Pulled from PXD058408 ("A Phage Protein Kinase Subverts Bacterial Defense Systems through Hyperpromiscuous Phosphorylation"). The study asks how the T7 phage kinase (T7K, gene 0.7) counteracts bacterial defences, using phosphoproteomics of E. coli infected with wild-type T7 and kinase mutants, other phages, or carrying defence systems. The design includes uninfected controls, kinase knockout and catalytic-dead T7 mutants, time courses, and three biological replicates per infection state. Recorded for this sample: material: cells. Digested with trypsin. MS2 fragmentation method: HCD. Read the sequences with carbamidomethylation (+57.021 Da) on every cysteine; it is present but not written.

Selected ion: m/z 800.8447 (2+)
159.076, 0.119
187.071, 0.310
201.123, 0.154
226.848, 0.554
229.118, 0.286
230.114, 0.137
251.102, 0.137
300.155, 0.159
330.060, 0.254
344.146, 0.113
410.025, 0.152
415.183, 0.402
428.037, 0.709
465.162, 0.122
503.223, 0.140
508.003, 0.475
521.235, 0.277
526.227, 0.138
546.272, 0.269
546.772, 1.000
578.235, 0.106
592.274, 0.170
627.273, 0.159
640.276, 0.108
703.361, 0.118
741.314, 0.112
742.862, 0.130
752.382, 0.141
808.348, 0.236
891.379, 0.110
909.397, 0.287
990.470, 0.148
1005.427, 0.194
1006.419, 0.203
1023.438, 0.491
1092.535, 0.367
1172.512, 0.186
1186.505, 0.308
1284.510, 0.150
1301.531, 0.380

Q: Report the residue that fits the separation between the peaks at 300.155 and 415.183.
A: The step is 115.028; aspartate (D) has residue mass 115.027 and matches it.

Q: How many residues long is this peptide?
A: 14 amino acid residues.

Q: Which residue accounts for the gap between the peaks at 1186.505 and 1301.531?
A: Delta = 115.026; match: aspartate (D) (residue mass 115.027).

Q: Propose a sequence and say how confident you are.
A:
#1 ADIDYNTSEAHTTY: very high, 99%

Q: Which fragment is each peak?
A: [(521.235, "y4"), (592.274, "y5"), (808.348, "y7"), (909.397, "y8"), (1023.438, "y9"), (1186.505, "y10"), (1301.531, "y11"), (187.071, "b2"), (300.155, "b3"), (415.183, "b4"), (503.223, "y4-H2O"), (891.379, "y8-H2O"), (1005.427, "y9-H2O"), (1006.419, "y9-NH3"), (1284.510, "y11-NH3"), (159.076, "a2"), (201.123, "internal DI-CO"), (229.118, "internal DI"), (344.146, "internal DID")]

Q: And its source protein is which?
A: Small ribosomal subunit protein uS3 (rpsC, P0A7V5), residues 180 to 193.